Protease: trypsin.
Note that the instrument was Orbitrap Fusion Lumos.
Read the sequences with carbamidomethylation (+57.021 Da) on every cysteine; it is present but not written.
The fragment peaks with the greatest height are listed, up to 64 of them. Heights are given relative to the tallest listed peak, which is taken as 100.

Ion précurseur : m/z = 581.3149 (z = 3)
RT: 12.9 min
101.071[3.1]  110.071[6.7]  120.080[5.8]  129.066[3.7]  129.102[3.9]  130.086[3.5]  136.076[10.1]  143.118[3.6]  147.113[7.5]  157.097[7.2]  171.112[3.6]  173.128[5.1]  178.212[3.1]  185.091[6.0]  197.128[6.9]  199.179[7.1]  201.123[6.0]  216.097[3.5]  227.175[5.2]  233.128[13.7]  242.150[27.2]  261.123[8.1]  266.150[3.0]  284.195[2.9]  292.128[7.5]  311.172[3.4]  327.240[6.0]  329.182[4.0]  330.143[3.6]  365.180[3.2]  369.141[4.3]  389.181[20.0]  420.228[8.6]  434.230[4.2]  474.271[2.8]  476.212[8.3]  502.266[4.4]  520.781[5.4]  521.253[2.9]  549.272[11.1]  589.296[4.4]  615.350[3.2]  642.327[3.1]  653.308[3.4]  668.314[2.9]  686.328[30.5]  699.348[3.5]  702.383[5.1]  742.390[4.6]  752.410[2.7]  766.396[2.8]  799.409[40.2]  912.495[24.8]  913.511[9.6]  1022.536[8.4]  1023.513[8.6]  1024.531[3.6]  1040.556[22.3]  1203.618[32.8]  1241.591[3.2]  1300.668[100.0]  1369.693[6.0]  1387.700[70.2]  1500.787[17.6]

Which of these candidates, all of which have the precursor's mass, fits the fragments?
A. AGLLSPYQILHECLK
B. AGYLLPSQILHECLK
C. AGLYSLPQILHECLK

It is A, AGLLSPYQILHECLK. Matched b and y ion counts: 15 for A, 12 for B and 12 for C.

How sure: secure
Peak assignments:
  101.071 a2
  110.071 imm H
  129.066 b2
  129.102 y1-H2O
  130.086 y1-NH3
  136.076 imm Y
  143.118 internal-GL-CO
  147.113 y1
  157.097 internal-SP-CO
  171.112 internal-GL
  173.128 internal-LS-CO
  185.091 internal-SP
  199.179 internal-LL-CO
  201.123 internal-LS
  227.175 internal-LL
  233.128 internal-PY-CO
  242.150 b3
  261.123 internal-PY
  284.195 internal-GLL
  292.128 internal-YQ
  389.181 internal-PYQ
  420.228 y3
  476.212 internal-SPYQ
  502.266 internal-PYQI
  520.781 y8++
  549.272 y4
  615.350 internal-PYQIL
  642.327 y10-NH3++
  668.314 y5-H2O
  686.328 y5
  702.383 b7
  742.390 y12-NH3++
  752.410 internal-PYQILH
  799.409 y6
  912.495 y7
  1022.536 y8-H2O
  1040.556 y8
  1203.618 y9
  1300.668 y10
  1369.693 y11-H2O
  1387.700 y11
  1500.787 y12